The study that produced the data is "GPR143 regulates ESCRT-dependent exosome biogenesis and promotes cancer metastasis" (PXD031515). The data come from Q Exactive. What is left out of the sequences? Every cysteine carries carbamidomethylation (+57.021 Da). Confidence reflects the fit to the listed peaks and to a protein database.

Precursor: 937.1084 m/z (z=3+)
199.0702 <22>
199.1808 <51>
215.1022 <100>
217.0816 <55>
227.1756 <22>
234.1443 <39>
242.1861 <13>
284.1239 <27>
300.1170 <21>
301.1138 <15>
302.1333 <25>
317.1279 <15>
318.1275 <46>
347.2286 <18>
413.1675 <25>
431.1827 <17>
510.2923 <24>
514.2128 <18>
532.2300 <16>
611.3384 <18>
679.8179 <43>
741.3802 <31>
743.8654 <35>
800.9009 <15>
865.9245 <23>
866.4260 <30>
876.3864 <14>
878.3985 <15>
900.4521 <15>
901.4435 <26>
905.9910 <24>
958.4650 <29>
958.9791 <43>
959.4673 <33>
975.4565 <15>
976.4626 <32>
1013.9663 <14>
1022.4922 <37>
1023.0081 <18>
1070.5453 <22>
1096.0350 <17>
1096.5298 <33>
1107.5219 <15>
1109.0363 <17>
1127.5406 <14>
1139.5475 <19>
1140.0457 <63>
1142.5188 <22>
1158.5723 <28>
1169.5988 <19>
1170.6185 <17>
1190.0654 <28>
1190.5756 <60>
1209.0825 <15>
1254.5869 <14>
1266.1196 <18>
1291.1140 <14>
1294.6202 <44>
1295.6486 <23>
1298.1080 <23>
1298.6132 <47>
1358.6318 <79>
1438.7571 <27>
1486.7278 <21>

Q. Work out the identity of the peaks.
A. 215.1022 = b2, 1358.6318 = y11, 1190.5756 = y20(2+) 13C, 217.0816 = internal-SE, 1298.6132 = y22(2+) 13C, 318.1275 = internal-SET, 1294.6202 = y11-64, 679.8179 = y11(2+), 958.9791 = y16(2+) 13C, 234.1443 = y2, 1022.4922 = y17(2+), 743.8654 = y12(2+), 959.4673 = y16(2+) 13C2, 1096.5298 = y9-18, 866.4260 = y14(2+) 13C, 958.4650 = y16(2+), 1190.0654 = y20(2+), 284.1239 = b3-18, 901.4435 = y15(2+), 413.1675 = b4-18, 302.1333 = b3, 510.2923 = y4, 865.9245 = y14(2+), 1298.1080 = y22(2+), 199.0702 = internal-SE-18, 1486.7278 = y12, 300.1170 = internal-SET-18, 1139.5475 = y19(2+), 1023.0081 = y17(2+) 13C, 611.3384 = y5, 1266.1196 = y22-64(2+), 514.2128 = b5-18, 347.2286 = y3, 431.1827 = b4, 1096.0350 = y18(2+), 532.2300 = b5, 317.1279 = internal-NAM, 1254.5869 = y21(2+), 242.1861 = internal-LK

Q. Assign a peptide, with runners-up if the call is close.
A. DVSETSFQNAMLKPM(ox)CETLTYISK
ID confidence: confident
Also possible: none found

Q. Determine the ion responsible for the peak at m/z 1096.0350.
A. Peak at m/z 1096.0350, assigned y18(2+): the last 18 residues (FQNAMLKPMCETLTYISK), charge 2+.

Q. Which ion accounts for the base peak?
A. m/z 215.1022, ion b2, the first 2 residues (DV), charge 1+.

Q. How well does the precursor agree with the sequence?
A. +0.5 ppm, based on a calculated m/z of 937.1079.

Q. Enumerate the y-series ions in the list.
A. y2, y3, y4, y5, y11, y12, y14, y15, y16, y17, y18, y19, y20, y21 and y22.